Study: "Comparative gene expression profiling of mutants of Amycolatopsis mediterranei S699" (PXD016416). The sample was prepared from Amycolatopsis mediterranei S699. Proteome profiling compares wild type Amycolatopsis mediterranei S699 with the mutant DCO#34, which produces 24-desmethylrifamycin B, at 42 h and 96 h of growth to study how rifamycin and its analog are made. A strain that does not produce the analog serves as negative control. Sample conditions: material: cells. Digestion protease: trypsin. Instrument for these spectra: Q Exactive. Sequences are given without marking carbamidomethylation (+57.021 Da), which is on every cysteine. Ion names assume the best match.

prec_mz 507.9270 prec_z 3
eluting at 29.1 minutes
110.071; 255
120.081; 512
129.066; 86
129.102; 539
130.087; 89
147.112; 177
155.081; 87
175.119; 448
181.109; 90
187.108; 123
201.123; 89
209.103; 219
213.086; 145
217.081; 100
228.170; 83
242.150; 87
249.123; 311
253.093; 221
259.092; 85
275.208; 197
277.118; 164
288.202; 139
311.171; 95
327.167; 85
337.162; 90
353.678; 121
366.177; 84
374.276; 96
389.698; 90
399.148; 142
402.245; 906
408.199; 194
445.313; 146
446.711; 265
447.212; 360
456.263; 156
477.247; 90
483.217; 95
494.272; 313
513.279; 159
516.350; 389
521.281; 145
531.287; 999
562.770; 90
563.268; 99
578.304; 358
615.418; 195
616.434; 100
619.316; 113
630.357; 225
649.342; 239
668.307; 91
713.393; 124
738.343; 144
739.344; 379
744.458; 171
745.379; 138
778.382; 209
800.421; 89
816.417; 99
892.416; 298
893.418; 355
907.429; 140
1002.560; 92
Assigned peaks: 110.071 -> imm(H), 175.119 -> y1, 353.678 -> b6(2+), 366.177 -> internal-LHD, 399.148 -> internal-DPDA, 402.245 -> y4, 446.711 -> b8(2+), 477.247 -> b4-NH3, 494.272 -> b4, 513.279 -> y5-H2O, 531.287 -> y5, 630.357 -> y6, 745.379 -> y7, 816.417 -> y8, 892.416 -> b8
Putative peptide: KLHDPDADVEGAVR
Certainty: near certain
Modified residues: none
Theoretical neutral mass: 1520.7583 Da
Matched intensity: 35%
Order not shown by the fragments: K1-D4, P5-D6, G11-V13
Further peaks fit a co-eluting peptide: AHGAALGAEEVAAVKK, charge 3, m/z 507.95; its peaks: 147.112 -> y1, 209.103 -> b2, 275.208 -> y2, 337.162 -> b4, 374.276 -> y3, 408.199 -> b5, 445.313 -> y4, 516.350 -> y5, 521.281 -> b6, 578.304 -> b7, 615.418 -> y6, 649.342 -> b8, 744.458 -> y7, 778.382 -> b9, 907.429 -> b10